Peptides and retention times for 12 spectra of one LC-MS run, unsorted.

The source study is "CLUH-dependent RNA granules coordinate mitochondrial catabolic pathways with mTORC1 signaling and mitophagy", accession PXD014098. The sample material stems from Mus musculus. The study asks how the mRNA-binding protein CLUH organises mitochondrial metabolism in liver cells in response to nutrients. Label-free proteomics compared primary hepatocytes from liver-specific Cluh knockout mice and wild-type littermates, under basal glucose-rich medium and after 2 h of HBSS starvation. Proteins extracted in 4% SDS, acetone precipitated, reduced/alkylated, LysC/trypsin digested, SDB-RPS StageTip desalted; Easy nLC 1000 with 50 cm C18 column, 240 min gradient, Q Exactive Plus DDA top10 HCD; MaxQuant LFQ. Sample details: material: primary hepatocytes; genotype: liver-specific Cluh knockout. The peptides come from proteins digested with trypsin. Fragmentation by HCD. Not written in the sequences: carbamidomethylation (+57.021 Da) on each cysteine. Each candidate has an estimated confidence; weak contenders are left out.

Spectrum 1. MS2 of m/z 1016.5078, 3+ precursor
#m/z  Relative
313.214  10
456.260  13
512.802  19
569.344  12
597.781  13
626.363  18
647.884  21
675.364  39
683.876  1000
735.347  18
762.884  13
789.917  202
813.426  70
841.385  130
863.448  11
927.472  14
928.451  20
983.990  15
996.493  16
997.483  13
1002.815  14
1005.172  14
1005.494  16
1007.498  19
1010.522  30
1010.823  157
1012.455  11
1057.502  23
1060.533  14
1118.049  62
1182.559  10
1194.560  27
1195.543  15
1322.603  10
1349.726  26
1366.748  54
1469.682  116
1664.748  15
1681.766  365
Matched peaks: 313.214 [b(2)+]; 456.260 [b(7)++]; 512.802 [b(8)++]; 569.344 [b(9)++]; 597.781 [y(9)++]; 626.363 [b(10)++]; 675.364 [b(11)-NH3++]; 683.876 [b(11)++]; 735.347 [y(11)++]; 789.917 [b(13)++]; 813.426 [y(6)+]; 841.385 [y(13)++]; 863.448 [b(14)++]; 927.472 [b(15)++]; 928.451 [y(7)+]; 1010.823 [prec-NH3+++]; 1012.455 [y(16)++]; 1057.502 [y(8)+]; 1060.533 [b(17)++]; 1118.049 [b(18)++]; 1182.559 [y(19)++]; 1194.560 [y(9)+]; 1322.603 [y(10)+]; 1349.726 [b(11)-NH3+]; 1366.748 [b(11)+]; 1469.682 [y(11)+]; 1664.748 [y(13)-NH3+]; 1681.766 [y(13)+]
Best hit: RREIENLILNDPDFQHEDYNFLTR (99%)
Elution time: 155.5 minutes

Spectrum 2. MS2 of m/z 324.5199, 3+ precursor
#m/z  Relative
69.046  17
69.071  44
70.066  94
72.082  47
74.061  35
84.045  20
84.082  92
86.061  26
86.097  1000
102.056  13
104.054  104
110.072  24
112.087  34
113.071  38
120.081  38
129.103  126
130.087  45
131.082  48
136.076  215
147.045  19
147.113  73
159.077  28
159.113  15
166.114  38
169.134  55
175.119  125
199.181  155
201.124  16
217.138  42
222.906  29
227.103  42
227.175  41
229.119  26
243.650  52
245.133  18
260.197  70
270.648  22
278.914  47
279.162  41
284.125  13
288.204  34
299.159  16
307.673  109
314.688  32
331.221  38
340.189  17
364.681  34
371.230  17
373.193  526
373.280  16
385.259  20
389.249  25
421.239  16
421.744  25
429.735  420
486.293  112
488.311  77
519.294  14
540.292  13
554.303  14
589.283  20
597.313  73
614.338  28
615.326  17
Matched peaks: 70.066 [Imm-P]; 84.045 [Imm-E-H2O]; 86.097 [Imm-L/I]; 102.056 [Imm-E]; 104.054 [Imm-M]; 112.087 [Imm-R-NH3]; 166.114 [y(2)++]; 175.119 [y(1)+]; 199.181 [a(2)+]; 217.138 [internal-LM-CO]; 227.103 [internal-PE]; 227.175 [b(2)+]; 245.133 [internal-LM]; 270.648 [y(4)-NH3++]; 279.162 [y(4)++]; 284.125 [internal-GPE]; 299.159 [y(5)-NH3++]; 307.673 [y(5)++]; 331.221 [y(2)+]; 364.681 [y(6)-NH3++]; 373.193 [y(6)++]; 429.735 [y(7)++]; 540.292 [y(4)-NH3+]; 597.313 [y(5)-NH3+]; 614.338 [y(5)+]
Best hit: ILMGPERR (99%)
Elution time: 39.8 minutes

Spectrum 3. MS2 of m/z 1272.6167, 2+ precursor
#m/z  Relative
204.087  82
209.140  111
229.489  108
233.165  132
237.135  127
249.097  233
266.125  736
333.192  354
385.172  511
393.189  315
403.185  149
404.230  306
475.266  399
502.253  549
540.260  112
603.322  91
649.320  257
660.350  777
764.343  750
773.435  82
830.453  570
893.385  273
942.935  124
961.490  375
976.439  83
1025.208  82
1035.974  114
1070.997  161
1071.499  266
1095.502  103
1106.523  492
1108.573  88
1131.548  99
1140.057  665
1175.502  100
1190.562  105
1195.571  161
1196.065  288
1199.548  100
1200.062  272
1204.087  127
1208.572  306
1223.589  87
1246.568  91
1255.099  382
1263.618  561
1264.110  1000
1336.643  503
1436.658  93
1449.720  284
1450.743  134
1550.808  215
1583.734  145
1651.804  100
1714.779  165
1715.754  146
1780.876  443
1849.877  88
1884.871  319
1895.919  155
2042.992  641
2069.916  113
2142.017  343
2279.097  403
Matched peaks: 209.140 [internal-HV-CO]; 237.135 [internal-HV]; 249.097 [b(2)-NH3+]; 266.125 [b(2)+]; 333.192 [y(2)+]; 385.172 [b(3)-H2O+]; 403.185 [b(3)+]; 404.230 [y(3)+]; 475.266 [y(4)+]; 502.253 [b(4)+]; 603.322 [y(5)+]; 649.320 [b(5)+]; 660.350 [y(6)+]; 764.343 [b(6)+]; 773.435 [y(7)+]; 830.453 [y(8)+]; 893.385 [b(7)+]; 942.935 [b(16)++]; 961.490 [y(9)+]; 976.439 [b(8)-H2O+]; 1070.997 [b(19)++]; 1071.499 [y(19)++]; 1095.502 [b(9)+]; 1106.523 [b(20)++]; 1108.573 [y(10)+]; 1131.548 [y(20)-NH3++]; 1140.057 [y(20)++]; 1190.562 [b(10)-H2O+]; 1195.571 [y(21)-NH3++]; 1196.065 [y(21)-NH3++ iso1]; 1199.548 [b(21)++]; 1204.087 [y(21)++]; 1208.572 [b(10)+]; 1263.618 [prec-H2O++]; 1264.110 [prec-NH3++]; 1336.643 [y(12)+]; 1436.658 [b(12)+]; 1449.720 [y(13)+]; 1550.808 [y(14)+]; 1583.734 [b(13)+]; 1651.804 [y(15)+]; 1714.779 [b(14)+]; 1780.876 [y(16)+]; 1884.871 [b(16)+]; 1895.919 [y(17)+]; 2042.992 [y(18)+]; 2069.916 [b(18)+]; 2142.017 [y(19)+]; 2279.097 [y(20)+]
Best hit: HQHVFDETTLNNFMGLGQAAWK (90%)
Elution time: 172.7 minutes

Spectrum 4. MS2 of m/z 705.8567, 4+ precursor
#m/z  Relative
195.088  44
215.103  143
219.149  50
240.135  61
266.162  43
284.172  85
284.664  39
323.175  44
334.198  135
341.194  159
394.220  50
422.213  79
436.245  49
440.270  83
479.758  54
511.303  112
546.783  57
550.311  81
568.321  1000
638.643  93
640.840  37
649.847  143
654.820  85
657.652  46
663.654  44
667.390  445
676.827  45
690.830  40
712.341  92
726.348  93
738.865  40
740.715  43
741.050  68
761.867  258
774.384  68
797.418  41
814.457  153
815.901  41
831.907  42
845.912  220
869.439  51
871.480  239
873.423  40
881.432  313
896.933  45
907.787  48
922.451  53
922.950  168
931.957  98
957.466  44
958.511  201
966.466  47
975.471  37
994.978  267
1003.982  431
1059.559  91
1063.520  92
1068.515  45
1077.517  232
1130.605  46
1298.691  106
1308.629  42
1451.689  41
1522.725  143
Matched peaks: 195.088 [internal-GH]; 215.103 [b(2)+]; 240.135 [internal-AAP]; 266.162 [y(2)-H2O+]; 284.172 [y(2)+]; 284.664 [y(6)++]; 334.198 [y(7)++]; 341.194 [y(3)+]; 436.245 [y(9)++]; 479.758 [y(10)++]; 511.303 [y(5)+]; 568.321 [y(6)+]; 640.840 [y(14)-H2O++]; 649.847 [y(14)++]; 667.390 [y(7)+]; 690.830 [b(13)++]; 726.348 [b(14)++]; 740.715 [y(23)+++]; 741.050 [y(23)+++ iso1]; 761.867 [b(15)++]; 797.418 [y(25)+++]; 814.457 [y(8)+]; 845.912 [b(17)++]; 869.439 [y(27)+++]; 871.480 [y(9)+]; 881.432 [b(18)++]; 907.787 [y(28)+++]; 922.950 [b(19)-H2O++]; 931.957 [b(19)++]; 958.511 [y(10)+]; 966.466 [b(20)-H2O++]; 975.471 [b(20)++]; 994.978 [b(21)-H2O++]; 1003.982 [b(21)++]; 1059.559 [y(11)+]; 1068.515 [b(22)-H2O++]; 1077.517 [b(22)++]; 1130.605 [y(12)+]; 1298.691 [y(14)+]; 1451.689 [b(14)+]; 1522.725 [b(15)+]
Best hit: VDSEGISPNRTSHAAPAATSGFVGAVGHK (99%)
Elution time: 80.4 minutes

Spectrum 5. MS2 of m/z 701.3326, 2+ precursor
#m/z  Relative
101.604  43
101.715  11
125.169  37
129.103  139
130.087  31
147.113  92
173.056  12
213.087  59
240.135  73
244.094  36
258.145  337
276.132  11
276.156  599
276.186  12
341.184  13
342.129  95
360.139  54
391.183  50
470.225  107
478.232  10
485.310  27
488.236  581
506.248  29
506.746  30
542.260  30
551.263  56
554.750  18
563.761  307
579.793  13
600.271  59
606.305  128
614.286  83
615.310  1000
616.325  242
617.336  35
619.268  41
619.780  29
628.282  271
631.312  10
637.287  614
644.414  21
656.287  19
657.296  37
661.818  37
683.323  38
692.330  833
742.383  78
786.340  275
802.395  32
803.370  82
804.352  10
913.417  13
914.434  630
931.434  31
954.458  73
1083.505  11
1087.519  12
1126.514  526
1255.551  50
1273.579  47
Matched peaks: 129.103 [y(1)-H2O+]; 130.087 [y(1)-NH3+]; 147.113 [y(1)+]; 173.056 [b(2)+]; 213.087 [internal-PD]; 244.094 [b(3)+]; 258.145 [y(2)-H2O+]; 276.156 [y(2)+]; 341.184 [internal-KPD]; 342.129 [internal-PDE]; 391.183 [y(3)+]; 470.225 [y(4)-H2O+]; 488.236 [y(4)+]; 506.248 [b(10)++]; 506.746 [b(10)++ iso1]; 554.750 [b(11)-H2O++]; 563.761 [b(11)++]; 579.793 [y(10)++]; 600.271 [b(6)+]; 606.305 [y(11)-H2O++]; 615.310 [y(11)++]; 616.325 [y(5)+]; 628.282 [b(12)++]; 657.296 [b(7)+]; 692.330 [prec-H2O++]; 786.340 [b(8)+]; 802.395 [y(7)+]; 914.434 [b(9)+]; 931.434 [y(8)+]; 1126.514 [b(11)+]; 1255.551 [b(12)+]
Best hit: GDAAREGEKPDEK (99%)
Elution time: 9.6 minutes

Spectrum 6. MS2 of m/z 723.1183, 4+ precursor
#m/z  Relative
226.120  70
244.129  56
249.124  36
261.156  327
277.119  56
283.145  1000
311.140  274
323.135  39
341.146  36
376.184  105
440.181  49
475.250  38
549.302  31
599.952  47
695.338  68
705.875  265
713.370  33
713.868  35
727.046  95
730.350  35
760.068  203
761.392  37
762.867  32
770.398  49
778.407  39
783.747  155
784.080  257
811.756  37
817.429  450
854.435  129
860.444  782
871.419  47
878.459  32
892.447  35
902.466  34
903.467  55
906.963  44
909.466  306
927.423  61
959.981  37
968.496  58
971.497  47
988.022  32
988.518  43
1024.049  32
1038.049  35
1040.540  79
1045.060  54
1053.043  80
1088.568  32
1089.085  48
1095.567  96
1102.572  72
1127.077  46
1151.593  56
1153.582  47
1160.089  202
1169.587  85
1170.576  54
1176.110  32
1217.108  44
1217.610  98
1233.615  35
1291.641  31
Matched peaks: 244.129 [y(2)-NH3+]; 249.124 [internal-FE-CO]; 261.156 [y(2)+]; 277.119 [internal-FE]; 283.145 [a(2)+]; 311.140 [b(2)+]; 376.184 [y(3)+]; 440.181 [b(3)+]; 475.250 [y(4)+]; 695.338 [y(6)+]; 705.875 [y(12)++]; 727.046 [y(19)+++]; 760.068 [y(20)+++]; 761.392 [y(13)-H2O++]; 770.398 [y(13)++]; 783.747 [y(21)+++]; 784.080 [y(21)+++ iso1]; 817.429 [y(22)+++]; 860.444 [y(23)+++]; 909.466 [y(24)+++]; 959.981 [y(17)-NH3++]; 968.496 [y(17)++]
Best hit: YFETAVSRPGLEEPRYISVGYVDNK (99%)
Elution time: 129.9 minutes

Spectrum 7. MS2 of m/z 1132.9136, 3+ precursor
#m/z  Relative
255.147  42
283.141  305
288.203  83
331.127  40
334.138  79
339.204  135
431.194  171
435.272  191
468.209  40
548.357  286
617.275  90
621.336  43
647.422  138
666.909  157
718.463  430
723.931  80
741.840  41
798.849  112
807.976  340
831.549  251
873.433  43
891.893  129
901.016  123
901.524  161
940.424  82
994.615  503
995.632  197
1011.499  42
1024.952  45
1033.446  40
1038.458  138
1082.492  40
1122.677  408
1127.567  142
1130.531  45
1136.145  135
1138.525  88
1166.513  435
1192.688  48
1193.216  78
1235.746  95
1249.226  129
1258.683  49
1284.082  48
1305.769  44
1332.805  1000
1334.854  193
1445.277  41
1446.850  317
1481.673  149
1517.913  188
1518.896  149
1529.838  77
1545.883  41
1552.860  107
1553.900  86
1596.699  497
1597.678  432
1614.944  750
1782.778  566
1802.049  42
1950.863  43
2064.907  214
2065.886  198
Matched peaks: 283.141 [internal-PAN]; 288.203 [y(2)+]; 331.127 [internal-DQS]; 334.138 [b(3)-H2O+]; 339.204 [internal-PLQ]; 431.194 [internal-PAFD]; 435.272 [y(3)+]; 548.357 [y(4)+]; 617.275 [internal-PAFDW]; 621.336 [internal-PANPLQ]; 647.422 [y(5)+]; 666.909 [y(11)++]; 718.463 [y(6)+]; 723.931 [y(12)++]; 798.849 [b(14)++]; 807.976 [y(14)++]; 831.549 [y(7)+]; 891.893 [b(15)++]; 901.016 [y(15)++]; 901.524 [y(15)++ iso1]; 940.424 [b(16)++]; 994.615 [y(8)+]; 1038.458 [b(9)+]; 1122.677 [y(9)+]; 1138.525 [a(10)+]; 1166.513 [b(10)+]; 1235.746 [y(10)+]; 1332.805 [y(11)+]; 1446.850 [y(12)+]; 1481.673 [b(13)+]; 1596.699 [b(14)+]; 1614.944 [y(14)+]; 1782.778 [b(15)+]; 1950.863 [b(17)+]; 2064.907 [b(18)+]
Best hit: STYEDQSARQPAFDWPANPLQYIAVLFLR (90%)
Elution time: 228.6 minutes

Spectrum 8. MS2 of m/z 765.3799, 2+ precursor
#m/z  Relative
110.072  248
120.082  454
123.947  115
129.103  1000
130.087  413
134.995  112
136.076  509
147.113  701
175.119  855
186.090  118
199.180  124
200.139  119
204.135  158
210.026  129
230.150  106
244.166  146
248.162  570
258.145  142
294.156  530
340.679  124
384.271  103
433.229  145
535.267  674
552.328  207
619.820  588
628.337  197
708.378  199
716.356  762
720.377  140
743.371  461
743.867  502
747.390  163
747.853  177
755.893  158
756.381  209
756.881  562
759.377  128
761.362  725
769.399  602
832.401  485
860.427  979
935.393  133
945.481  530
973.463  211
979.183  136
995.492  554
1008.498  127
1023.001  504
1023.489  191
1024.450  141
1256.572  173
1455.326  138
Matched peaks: 136.076 [Imm-Y]; 175.119 [y(1)+]; 340.679 [b(6)-H2O++]; 535.267 [y(4)+]; 619.820 [y(11)-NH3++]; 628.337 [y(11)++]; 756.381 [prec-H2O++]; 761.362 [y(6)+]; 769.399 [b(7)+]; 832.401 [y(7)+]; 945.481 [y(8)+]; 995.492 [b(9)+]; 1256.572 [b(11)+]
Best hit: (pyro)-QYPGRLAPETCVR (99%)
Elution time: 92.4 minutes

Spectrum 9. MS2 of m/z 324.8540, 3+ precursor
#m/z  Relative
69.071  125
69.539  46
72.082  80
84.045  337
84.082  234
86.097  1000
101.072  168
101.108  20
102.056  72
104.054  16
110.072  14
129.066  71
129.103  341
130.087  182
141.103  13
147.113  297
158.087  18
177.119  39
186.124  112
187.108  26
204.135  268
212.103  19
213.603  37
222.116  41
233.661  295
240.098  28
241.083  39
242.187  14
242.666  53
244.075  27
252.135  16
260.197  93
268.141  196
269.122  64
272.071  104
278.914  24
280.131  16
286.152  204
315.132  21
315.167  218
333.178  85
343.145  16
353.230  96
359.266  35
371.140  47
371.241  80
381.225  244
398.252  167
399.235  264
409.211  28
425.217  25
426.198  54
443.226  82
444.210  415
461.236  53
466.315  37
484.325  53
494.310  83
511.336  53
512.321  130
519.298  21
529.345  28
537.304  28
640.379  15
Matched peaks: 84.045 [Imm-E-H2O]; 84.082 [Imm-K-NH3]; 86.097 [Imm-L/I]; 101.072 [Imm-Q]; 101.108 [Imm-K]; 102.056 [a(1)+]; 129.103 [y(1)-H2O+]; 130.087 [y(1)-NH3+]; 147.113 [y(1)+]; 158.087 [y(3)-H2O++]; 186.124 [y(2)-H2O+]; 187.108 [y(2)-NH3+]; 204.135 [y(2)+]; 222.116 [y(4)-H2O++]; 268.141 [b(2)-H2O+]; 269.122 [b(2)-NH3+]; 286.152 [b(2)+]; 315.132 [internal-QEG]; 315.167 [y(3)-H2O+]; 333.178 [y(3)+]; 371.241 [a(3)+]; 381.225 [b(3)-H2O+]; 399.235 [b(3)+]; 443.226 [y(4)-H2O+]; 444.210 [y(4)-NH3+]; 461.236 [y(4)+]; 484.325 [a(4)+]; 494.310 [b(4)-H2O+]; 511.336 [internal-RLIQ]; 512.321 [b(4)+]; 640.379 [b(5)+]
Best hit: ERLIQEGK (99%)
Elution time: 22.5 minutes

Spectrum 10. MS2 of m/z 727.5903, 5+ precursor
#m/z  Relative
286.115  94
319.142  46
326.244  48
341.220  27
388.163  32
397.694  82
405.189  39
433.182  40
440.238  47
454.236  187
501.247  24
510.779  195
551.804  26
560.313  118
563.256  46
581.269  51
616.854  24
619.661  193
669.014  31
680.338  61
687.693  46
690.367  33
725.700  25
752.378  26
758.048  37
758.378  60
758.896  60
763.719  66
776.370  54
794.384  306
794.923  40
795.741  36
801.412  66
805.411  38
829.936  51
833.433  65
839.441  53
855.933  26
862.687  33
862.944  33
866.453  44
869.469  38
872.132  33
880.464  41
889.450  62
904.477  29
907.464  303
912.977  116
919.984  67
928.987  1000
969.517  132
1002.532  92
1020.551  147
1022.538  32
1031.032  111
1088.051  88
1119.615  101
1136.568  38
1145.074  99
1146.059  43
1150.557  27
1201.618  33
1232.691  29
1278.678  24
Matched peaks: 286.115 [internal-NNG]; 319.142 [internal-NGF]; 326.244 [internal-IIV]; 341.220 [internal-NII]; 397.694 [b(8)++]; 433.182 [internal-NNGF]; 454.236 [b(9)++]; 510.779 [b(10)++]; 551.804 [b(11)-NH3++]; 560.313 [b(11)++]; 563.256 [b(6)-H2O+]; 581.269 [b(6)+]; 616.854 [b(12)++]; 619.661 [y(18)+++]; 680.338 [b(7)+]; 687.693 [y(20)+++]; 690.367 [y(13)++]; 725.700 [y(21)+++]; 758.896 [y(14)++]; 763.719 [y(22)+++]; 776.370 [b(8)-H2O+]; 794.384 [b(8)+]; 801.412 [y(23)+++]; 829.936 [y(16)++]; 872.132 [y(25)+++]; 880.464 [y(17)++]; 889.450 [b(9)-H2O+]; 907.464 [b(9)+]; 919.984 [y(18)-H2O++]; 928.987 [y(18)++]; 1020.551 [b(10)+]; 1031.032 [y(20)++]; 1088.051 [y(21)++]; 1119.615 [b(11)+]; 1136.568 [y(22)-NH3++]; 1145.074 [y(22)++]; 1201.618 [y(23)++]; 1278.678 [y(12)+]
Best hit: EHGGSIVNIIVLLNNGFPTAAHTGAAREGVYNLTK (99%)
Elution time: 201.4 minutes

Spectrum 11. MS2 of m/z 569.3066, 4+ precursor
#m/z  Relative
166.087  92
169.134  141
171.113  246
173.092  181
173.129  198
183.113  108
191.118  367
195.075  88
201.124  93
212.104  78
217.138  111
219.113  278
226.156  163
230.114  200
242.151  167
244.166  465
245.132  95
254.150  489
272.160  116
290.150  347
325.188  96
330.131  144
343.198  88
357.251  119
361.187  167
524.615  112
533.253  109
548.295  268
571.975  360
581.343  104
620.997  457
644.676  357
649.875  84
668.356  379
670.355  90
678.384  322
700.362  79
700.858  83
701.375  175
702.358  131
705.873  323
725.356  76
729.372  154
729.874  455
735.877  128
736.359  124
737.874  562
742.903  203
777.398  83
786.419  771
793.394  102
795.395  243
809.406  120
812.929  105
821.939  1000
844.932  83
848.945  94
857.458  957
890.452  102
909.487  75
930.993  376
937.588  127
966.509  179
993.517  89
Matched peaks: 171.113 [internal-VA]; 173.092 [b(2)+]; 173.129 [internal-TV-CO]; 183.113 [internal-TV-H2O]; 191.118 [internal-AF-CO]; 201.124 [internal-TV]; 212.104 [internal-AAS-H2O]; 219.113 [internal-AF]; 226.156 [y(2)-H2O+]; 230.114 [internal-AAS]; 242.151 [internal-VAA]; 244.166 [y(2)+]; 254.150 [b(3)-H2O+]; 272.160 [b(3)+]; 290.150 [internal-AAF]; 325.188 [b(4)-H2O+]; 343.198 [b(4)+]; 357.251 [y(3)+]; 361.187 [internal-AAFA]; 524.615 [y(14)+++]; 548.295 [y(15)+++]; 571.975 [y(16)+++]; 581.343 [y(10)++]; 620.997 [y(17)+++]; 644.676 [y(18)+++]; 649.875 [y(11)++]; 668.356 [y(19)+++]; 678.384 [y(12)++]; 701.375 [y(20)+++]; 742.903 [y(13)++]; 786.419 [y(14)++]; 812.929 [y(15)-H2O++]; 821.939 [y(15)++]; 848.945 [y(16)-NH3++]; 857.458 [y(16)++]; 930.993 [y(17)++]; 937.588 [y(8)+]; 966.509 [y(18)++]; 993.517 [y(19)-NH3++]
Best hit: ATVAAFAASEGHSHPRVVELPK (99%)
Elution time: 92.3 minutes

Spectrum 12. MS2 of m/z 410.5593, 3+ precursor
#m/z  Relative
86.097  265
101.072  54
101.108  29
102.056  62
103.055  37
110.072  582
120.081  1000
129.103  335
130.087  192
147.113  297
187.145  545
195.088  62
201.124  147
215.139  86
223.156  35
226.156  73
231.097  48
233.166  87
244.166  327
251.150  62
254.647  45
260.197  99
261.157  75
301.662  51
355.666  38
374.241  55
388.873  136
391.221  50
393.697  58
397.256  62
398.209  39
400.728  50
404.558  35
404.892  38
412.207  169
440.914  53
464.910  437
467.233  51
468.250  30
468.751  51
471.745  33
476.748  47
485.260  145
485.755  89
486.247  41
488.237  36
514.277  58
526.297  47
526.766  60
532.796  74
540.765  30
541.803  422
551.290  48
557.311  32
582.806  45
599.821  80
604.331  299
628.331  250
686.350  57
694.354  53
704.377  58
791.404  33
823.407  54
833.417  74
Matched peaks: 86.097 [Imm-L/I]; 101.108 [Imm-K]; 102.056 [Imm-E]; 110.072 [Imm-H]; 120.081 [Imm-F]; 129.103 [y(1)-H2O+]; 130.087 [y(1)-NH3+]; 147.113 [y(1)+]; 223.156 [internal-HL-CO]; 233.166 [a(2)+]; 251.150 [internal-HL]; 254.647 [y(4)-H2O++]; 260.197 [y(2)+]; 397.256 [y(3)+]; 404.558 [prec-H2O+++]; 404.892 [prec-H2O+++ iso1]; 476.748 [y(8)-NH3++]; 485.260 [y(8)++]; 526.297 [y(4)+]; 532.796 [y(9)-H2O++]; 541.803 [y(9)++]; 704.377 [b(6)+]; 833.417 [b(7)+]
Best hit: FLRASEEHLK (99%)
Elution time: 38.8 minutes